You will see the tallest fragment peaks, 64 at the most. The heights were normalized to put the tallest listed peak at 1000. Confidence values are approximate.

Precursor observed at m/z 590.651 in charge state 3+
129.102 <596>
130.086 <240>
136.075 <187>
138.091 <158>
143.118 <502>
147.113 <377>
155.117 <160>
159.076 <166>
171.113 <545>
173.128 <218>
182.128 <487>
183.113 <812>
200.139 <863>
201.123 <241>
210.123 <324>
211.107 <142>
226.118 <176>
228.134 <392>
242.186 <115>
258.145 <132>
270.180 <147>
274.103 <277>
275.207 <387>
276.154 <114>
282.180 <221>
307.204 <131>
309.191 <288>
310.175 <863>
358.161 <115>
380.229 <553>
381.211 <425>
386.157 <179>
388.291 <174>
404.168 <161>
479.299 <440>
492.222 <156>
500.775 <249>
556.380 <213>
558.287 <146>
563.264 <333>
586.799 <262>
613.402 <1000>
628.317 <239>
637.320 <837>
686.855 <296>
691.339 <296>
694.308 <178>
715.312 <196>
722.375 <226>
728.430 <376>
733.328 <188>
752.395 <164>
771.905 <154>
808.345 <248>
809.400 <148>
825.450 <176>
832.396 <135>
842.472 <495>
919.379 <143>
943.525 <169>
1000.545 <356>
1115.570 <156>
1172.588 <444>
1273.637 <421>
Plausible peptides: {"QVVAVTGDGTNDGPALKK": 0.99}
Modifications: none | Chemical formula: C75H128N22O27 | Bond coverage: 15 of 17 | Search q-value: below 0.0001 | Order not shown by the fragments: Q1-V2, P14-A15
Assigned peaks: 129.102 = y1-H2O, 130.086 = y1-NH3, 143.118 = int(VA-CO), 147.113 = y1, 159.076 = int(TG), 171.113 = int(VA), 173.128 = int(VT-CO), 183.113 = int(VT-H2O), 200.139 = a2, 201.123 = int(VT), 210.123 = b2-H2O, 211.107 = b2-NH3, 226.118 = int(GPA), 228.134 = b2, 242.186 = int(LK), 258.145 = int(VTG), 270.180 = y5-NH3^2, 274.103 = int(TGD), 275.207 = y2, 282.180 = int(PAL), 307.204 = y6^2, 309.191 = b3-H2O, 310.175 = b3-NH3, 380.229 = b4-H2O, 381.211 = b4-NH3, 388.291 = y3, 479.299 = b5-H2O, 500.775 = y10^2, 556.380 = y5, 558.287 = y11^2, 586.799 = y12^2, 613.402 = y6, 628.317 = y13-H2O^2, 637.320 = y13^2, 686.855 = y14^2, 722.375 = y15^2, 728.430 = y7, 752.395 = b8-H2O, 771.905 = y16^2, 825.450 = y8-NH3, 842.472 = y8, 943.525 = y9, 1000.545 = y10, 1115.570 = y11, 1172.588 = y12, 1273.637 = y13
Probably co-isolated: EHHLSEVQNMASEEK (3+, m/z 589.94): 276.154 = y2, 404.168 = b3, 563.264 = y5, 694.308 = y6, 733.328 = b6, 808.345 = y7, 832.396 = b7

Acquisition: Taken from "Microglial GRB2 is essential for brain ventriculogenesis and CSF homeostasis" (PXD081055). The analysed material came from Mus musculus. Sample details: material: whole brain; genotype: wild type (Grb2 fl/fl control). The protease used was trypsin. MS2 spectra: HCD, acquired on Q Exactive Plus.